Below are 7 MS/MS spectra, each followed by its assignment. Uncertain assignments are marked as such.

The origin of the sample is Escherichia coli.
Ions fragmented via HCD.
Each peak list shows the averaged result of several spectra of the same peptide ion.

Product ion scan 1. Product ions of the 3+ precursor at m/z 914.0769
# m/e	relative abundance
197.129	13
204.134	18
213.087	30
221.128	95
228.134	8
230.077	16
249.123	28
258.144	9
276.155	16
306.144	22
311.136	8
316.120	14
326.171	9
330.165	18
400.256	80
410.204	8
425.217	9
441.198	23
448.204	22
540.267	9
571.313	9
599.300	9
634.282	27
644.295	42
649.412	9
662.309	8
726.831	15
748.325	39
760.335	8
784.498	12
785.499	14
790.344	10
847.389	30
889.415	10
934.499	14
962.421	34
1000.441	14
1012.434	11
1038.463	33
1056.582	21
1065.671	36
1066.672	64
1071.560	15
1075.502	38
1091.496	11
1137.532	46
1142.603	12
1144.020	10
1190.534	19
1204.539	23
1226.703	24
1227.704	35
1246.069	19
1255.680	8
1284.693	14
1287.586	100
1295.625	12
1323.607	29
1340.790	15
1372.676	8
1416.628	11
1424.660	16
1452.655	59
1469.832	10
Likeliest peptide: TFGFGAGR(cit)EDVWEPDLDVNWGDEK
Probability: 85%
Could also be: TFGFGAGREDVWEPDLDVN(deam)WGDEK (15%)
Protein match: Catalase-peroxidase (katG, P13029)
Location: 178-201
Species: Escherichia coli
Peak annotations under the best match: {"y2 +EK": 276.16, "y4 +GD": 448.20, "y5 +W": 634.28, "y6 +N": 748.33, "y7 +V": 847.39, "y8 +D": 962.42, "y9 +L": 1075.50, "y10 +D": 1190.53, "y11 +P": 1287.59, "y11++": 644.30, "y12 +E": 1416.63, "b2 +TF": 249.12, "b3 +G": 306.14, "y2-H2O": 258.14, "a2": 221.13, "internal PDL": 326.17, "internal PDLD": 441.20, "internal PDLDV": 540.27}

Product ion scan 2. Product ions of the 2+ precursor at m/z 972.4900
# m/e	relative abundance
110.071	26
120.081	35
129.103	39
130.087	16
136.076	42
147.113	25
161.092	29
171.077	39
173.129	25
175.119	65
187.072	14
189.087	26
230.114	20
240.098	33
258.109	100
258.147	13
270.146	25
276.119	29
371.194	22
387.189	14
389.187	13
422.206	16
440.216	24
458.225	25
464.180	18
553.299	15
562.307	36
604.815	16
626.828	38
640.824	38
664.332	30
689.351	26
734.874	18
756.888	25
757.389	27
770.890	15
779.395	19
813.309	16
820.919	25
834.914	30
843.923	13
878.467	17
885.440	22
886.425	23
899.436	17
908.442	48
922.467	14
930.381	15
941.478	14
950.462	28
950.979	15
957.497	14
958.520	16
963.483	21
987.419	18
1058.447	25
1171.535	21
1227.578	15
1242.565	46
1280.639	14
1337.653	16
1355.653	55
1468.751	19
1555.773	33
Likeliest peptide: TSSLSILAIAGVEPYQEK + a potassium ion in place of a proton (+37.956 Da) (site open)
Probability: 99%
Protein match: RNA polymerase-binding transcription factor DksA (dksA, P0ABS1)
Location: 9-26
Species: Escherichia coli
Peak annotations: {"y1 +K": 147.11, "y5": 664.33, "y7 +VE(k)": 930.38, "y8 +G": 987.42, "y9 +A": 1058.45, "y10 +I": 1171.54, "y11 +A": 1242.57, "y12 +L": 1355.65, "y13 +I": 1468.75, "y13++": 734.87, "y14 +S": 1555.77, "y15++ +L": 834.91, "y16++ +S": 878.47, "b2 +TS": 189.09, "b3 +S": 276.12, "b13": 1280.64, "y1-H2O": 129.10, "y1-NH3": 130.09, "y2-H2O": 258.15, "y3-NH3": 387.19, "y6-H2O": 813.31, "y12-H2O": 1337.65, "b2-H2O": 171.08, "b3-H2O": 258.11, "b4-H2O": 371.19, "b5-H2O": 458.23, "a2": 161.09, "p-H2O++": 963.48, "internal PYQ": 389.19, "Y immonium": 136.08}

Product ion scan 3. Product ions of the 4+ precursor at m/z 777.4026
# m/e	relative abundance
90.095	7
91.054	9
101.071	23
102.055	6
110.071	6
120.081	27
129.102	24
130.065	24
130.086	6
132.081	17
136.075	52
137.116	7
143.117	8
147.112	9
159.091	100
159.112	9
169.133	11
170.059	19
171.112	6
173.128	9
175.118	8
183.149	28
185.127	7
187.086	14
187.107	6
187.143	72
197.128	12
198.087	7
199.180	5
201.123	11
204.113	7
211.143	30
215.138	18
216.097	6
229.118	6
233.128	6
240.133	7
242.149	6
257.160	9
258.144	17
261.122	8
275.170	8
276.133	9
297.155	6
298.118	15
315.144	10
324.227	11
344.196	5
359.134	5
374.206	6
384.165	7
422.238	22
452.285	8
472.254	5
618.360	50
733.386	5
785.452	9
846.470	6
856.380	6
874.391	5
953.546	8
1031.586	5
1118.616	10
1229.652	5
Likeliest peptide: TLSDWDGVWQSVYPLLQSGKLDPVFQK
Probability: 90%
Protein match: Metal-binding protein ZinT (zinT, P76344)
Location: 54-80
Species: Escherichia coli
Peak annotations: {"y1 +K": 147.11, "y2 +Q": 275.17, "y3 +F": 422.24, "y5 +PV": 618.36, "y6 +D": 733.39, "y7 +L": 846.47, "y9 +GK": 1031.59, "y10 +S": 1118.62, "y14++": 785.45, "b2 +TL": 215.14, "b8": 874.39, "y1-H2O": 129.10, "y1-NH3": 130.09, "y2-H2O": 257.16, "y2-NH3": 258.14, "y11-NH3": 1229.65, "b2-H2O": 197.13, "b8-H2O": 856.38, "a2": 187.14, "internal SV-CO": 159.11, "internal LS-CO": 173.13, "internal PL-CO": 183.15, "internal SV": 187.11, "internal QS-H2O": 198.09, "internal LS": 201.12, "internal PL": 211.14, "internal QS": 216.10, "internal LD": 229.12, "internal YP-CO": 233.13, "internal LQ": 242.15, "internal YP": 261.12, "internal FQ": 276.13, "internal WQ": 315.14, "internal PLL": 324.23, "internal PVF": 344.20, "internal WDG": 359.13, "internal YPL": 374.21, "internal PLLQ": 452.29, "internal PVFQ": 472.25, "Q immonium": 101.07, "F immonium": 120.08, "Y immonium": 136.08, "W immonium": 159.09}

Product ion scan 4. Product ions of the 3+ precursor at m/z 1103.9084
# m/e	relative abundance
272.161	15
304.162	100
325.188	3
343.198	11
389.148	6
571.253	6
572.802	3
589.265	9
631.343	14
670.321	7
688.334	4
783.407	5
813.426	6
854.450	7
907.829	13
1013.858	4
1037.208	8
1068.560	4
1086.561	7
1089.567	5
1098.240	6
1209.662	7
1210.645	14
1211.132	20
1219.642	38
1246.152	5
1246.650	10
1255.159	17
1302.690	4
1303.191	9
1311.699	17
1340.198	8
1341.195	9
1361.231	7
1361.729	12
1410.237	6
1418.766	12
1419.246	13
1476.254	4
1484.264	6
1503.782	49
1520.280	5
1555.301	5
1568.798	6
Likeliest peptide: TVAAMDVLAPGIGEIIGGSQREERLDVLDER
Probability: 90%
Protein match: Asparagine--tRNA ligase (asnS, P0A8M0)
Location: 376-406
Species: Escherichia coli
Peak annotations: {"y2 +ER": 304.16, "y5 +VLD": 631.34, "y9++": 572.80, "y22++": 1219.64, "y23++ +A": 1255.16, "y24++ +L": 1311.70, "y25++ +V": 1361.23, "y27++ +MD": 1484.26, "y29++ +AA": 1555.30, "y29+++": 1037.21, "b3 +TVA": 272.16, "b4 +A": 343.20, "b6 +MD": 589.27, "b7 +V": 688.33, "b26++": 1340.20, "b29++ +VLD": 1503.78, "y22-NH3++": 1211.13, "y23-H2O++": 1246.15, "y23-NH3++": 1246.65, "y24-H2O++": 1302.69, "y24-NH3++": 1303.19, "y26-NH3++": 1410.24, "b4-H2O": 325.19, "b6-H2O": 571.25, "b7-H2O": 670.32, "b8-H2O": 783.41, "b9-H2O": 854.45, "p-NH3+++": 1098.24, "internal AAMD": 389.15, "y25++ isotope": 1361.73}

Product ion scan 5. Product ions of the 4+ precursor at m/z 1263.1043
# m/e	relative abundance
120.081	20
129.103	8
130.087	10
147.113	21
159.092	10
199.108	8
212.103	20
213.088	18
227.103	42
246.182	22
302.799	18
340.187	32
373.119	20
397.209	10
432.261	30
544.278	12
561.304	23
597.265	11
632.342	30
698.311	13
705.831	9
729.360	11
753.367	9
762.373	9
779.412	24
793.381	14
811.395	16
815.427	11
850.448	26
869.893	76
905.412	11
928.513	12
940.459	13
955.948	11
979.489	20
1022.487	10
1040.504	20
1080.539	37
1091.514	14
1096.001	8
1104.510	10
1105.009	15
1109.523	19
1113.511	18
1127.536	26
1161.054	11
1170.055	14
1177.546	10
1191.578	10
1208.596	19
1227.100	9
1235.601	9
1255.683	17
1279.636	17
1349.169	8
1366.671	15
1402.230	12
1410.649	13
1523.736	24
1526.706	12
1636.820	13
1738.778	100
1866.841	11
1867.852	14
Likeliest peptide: TTHQETLQTSPDAILNC(cam)MTTIIINPELFGAPDC(cam)SAQTEAFAEWVK
Probability: 99%
Peak annotations: {"y1 +K": 147.11, "y2 +V": 246.18, "y3 +W": 432.26, "y4 +E": 561.30, "y5 +A": 632.34, "y6 +F": 779.41, "y7 +A": 850.45, "y8 +E": 979.49, "y9 +T": 1080.54, "y10 +Q": 1208.60, "y11 +A": 1279.64, "y12 +S": 1366.67, "y13 +C(cam)": 1526.71, "y15 +PD": 1738.78, "y15++": 869.89, "y16++ +A": 905.41, "y17 +G": 1866.84, "b5": 597.27, "b6 +T": 698.31, "b7 +L": 811.40, "b9 +QT": 1040.50, "b10 +S": 1127.54, "b13 +PDA": 1410.65, "b13++": 705.83, "b14 +I": 1523.74, "b14++": 762.37, "b15 +L": 1636.82, "b17++ +NC(cam)": 955.95, "b22++": 1235.60, "b24++ +IN": 1349.17, "y1-H2O": 129.10, "y1-NH3": 130.09, "y4-NH3": 544.28, "y10-NH3": 1191.58, "b7-H2O": 793.38, "b9-H2O": 1022.49, "b10-H2O": 1109.52, "b14-H2O++": 753.37, "b20-H2O++": 1113.51, "b21-H2O++": 1170.06, "b22-NH3++": 1227.10, "internal PE-CO": 199.11, "internal NP": 212.10, "internal PD": 213.09, "internal PE": 227.10, "internal PEL": 340.19, "internal PDC(cam)": 373.12, "internal PDAI": 397.21, "F immonium": 120.08, "W immonium": 159.09, "y17 isotope": 1867.85}

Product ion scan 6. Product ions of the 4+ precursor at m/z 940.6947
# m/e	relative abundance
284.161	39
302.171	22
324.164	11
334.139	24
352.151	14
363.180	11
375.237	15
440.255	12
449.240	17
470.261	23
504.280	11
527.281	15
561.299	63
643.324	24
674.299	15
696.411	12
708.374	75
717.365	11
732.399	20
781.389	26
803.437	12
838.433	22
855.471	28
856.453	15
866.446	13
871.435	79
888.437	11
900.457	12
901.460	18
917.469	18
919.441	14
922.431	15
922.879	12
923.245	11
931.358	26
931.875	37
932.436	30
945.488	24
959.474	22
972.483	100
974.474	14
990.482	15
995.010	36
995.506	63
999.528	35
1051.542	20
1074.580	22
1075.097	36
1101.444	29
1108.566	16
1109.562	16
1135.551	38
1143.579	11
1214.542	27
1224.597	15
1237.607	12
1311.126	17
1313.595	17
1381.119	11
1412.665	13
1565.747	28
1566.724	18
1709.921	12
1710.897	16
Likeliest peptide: STIFVQSHVPEHAQLGWALN(deam)C(cam)YTYFGELSRM(ox)T
Probability: 65%
Could also be: STIFVQSHVPEHAQLGWALNC(cam)YTYFGELSR(cit)M(ox)T (25%)
Protein match: Tryptophan--tRNA ligase (trpS, P00954)
Location: 77-108
Species: Escherichia coli
Peak annotations under the best match: {"y23++": 1381.12, "b3 +STI": 302.17, "b4 +F": 449.24, "b8": 900.46, "b9 +V": 999.53, "b13++": 717.37, "b14++ +Q": 781.39, "b16++ +LG": 866.45, "b17++ +W": 959.47, "b18++ +A": 995.01, "b19++ +L": 1051.54, "b3-H2O": 284.16, "internal SHV": 324.16, "internal FGE": 334.14, "b18++ isotope": 995.51}

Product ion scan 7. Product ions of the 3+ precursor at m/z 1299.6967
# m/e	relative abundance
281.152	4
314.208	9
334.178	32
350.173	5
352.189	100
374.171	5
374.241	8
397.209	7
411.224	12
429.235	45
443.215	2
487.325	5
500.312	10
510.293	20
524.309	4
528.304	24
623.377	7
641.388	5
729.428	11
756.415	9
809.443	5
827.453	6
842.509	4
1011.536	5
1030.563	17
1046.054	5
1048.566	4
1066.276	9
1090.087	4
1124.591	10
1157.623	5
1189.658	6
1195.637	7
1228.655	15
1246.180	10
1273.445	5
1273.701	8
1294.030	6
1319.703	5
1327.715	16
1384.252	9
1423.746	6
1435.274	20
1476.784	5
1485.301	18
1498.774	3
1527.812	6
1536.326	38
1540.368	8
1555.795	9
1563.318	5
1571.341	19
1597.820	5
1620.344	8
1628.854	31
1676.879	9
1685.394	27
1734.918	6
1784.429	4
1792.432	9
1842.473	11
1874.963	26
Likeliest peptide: TIVDVLDATTTLYNAKQELANARYNYLINQLNIK
Probability: 90%
Protein match: Outer membrane protein TolC (tolC, P02930)
Location: 390-423
Species: Escherichia coli
Peak annotations: {"y3 +NIK": 374.24, "y4 +L": 487.33, "y6 +NQ": 729.43, "y7 +I": 842.51, "y21++": 1246.18, "y22++ +Y": 1327.72, "y23++ +L": 1384.25, "y25++ +TT": 1485.30, "y27++ +AT": 1571.34, "y28++ +D": 1628.85, "y29++ +L": 1685.39, "y30++ +V": 1734.92, "y31++ +D": 1792.43, "b3 +TIV": 314.21, "b4 +D": 429.24, "b5 +V": 528.30, "b6 +L": 641.39, "b7 +D": 756.42, "b8 +A": 827.45, "y25-NH3++": 1476.78, "y28-NH3++": 1620.34, "y29-NH3++": 1676.88, "b4-H2O": 411.22, "b5-H2O": 510.29, "b6-H2O": 623.38, "b8-H2O": 809.44, "b10-H2O": 1011.54, "a5": 500.31, "p-NH3+++": 1294.03, "internal DVLD": 443.22}